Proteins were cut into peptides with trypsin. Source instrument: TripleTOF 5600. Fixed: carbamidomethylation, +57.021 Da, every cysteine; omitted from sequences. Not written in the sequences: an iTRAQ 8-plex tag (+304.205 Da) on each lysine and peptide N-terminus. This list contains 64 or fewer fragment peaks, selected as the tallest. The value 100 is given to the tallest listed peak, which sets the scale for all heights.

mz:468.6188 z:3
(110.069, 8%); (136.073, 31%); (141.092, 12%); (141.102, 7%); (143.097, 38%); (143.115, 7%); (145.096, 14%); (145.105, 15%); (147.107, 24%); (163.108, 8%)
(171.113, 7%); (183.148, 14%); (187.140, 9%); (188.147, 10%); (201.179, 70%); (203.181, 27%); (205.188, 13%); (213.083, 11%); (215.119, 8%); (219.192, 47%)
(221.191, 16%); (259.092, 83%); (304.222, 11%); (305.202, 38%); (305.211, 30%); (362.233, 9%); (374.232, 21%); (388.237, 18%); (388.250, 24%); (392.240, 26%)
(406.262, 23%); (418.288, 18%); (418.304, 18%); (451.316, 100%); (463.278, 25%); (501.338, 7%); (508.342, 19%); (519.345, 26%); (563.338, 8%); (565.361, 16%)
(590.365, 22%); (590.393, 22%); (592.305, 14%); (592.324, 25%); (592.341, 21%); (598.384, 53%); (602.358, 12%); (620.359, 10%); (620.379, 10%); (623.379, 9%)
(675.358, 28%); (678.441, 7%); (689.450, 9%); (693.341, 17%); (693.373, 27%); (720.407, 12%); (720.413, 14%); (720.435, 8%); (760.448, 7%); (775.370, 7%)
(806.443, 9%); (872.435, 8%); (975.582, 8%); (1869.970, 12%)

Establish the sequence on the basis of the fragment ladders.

The neutral mass of the precursor (m/z 468.6188, 3+) is 1402.835 Da.

The b series is read from the N-terminus and starts from a proton (1.007):
b1 392.240: +391.233 = S with the terminal +304.21
b2 463.278: +71.038 = A
b3 592.324: +129.046 = E
b4 693.373: +101.049 = T
b5 806.443: +113.070 = L/I
(MH+ - H2O) less the final b ion: 579.39 = possibly F + K(+304.21)

Reading, N- to C-terminus: SAETL[579.39] (unresolved stretches are given as masses). Each L may be isoleucine.

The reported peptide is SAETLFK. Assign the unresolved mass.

FK(itraq8) accounts for the 579.39 gap (calc. 579.369).
Whole peptide: calculated 1402.828 Da, measured 1402.835.

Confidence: 0.99
Marked peaks: [(305.211, "tag ion"), (392.240, "b1"), (451.316, "y1"), (463.278, "b2"), (592.324, "b3"), (598.384, "y2"), (675.358, "b4-H2O"), (693.373, "b4"), (806.443, "b5")]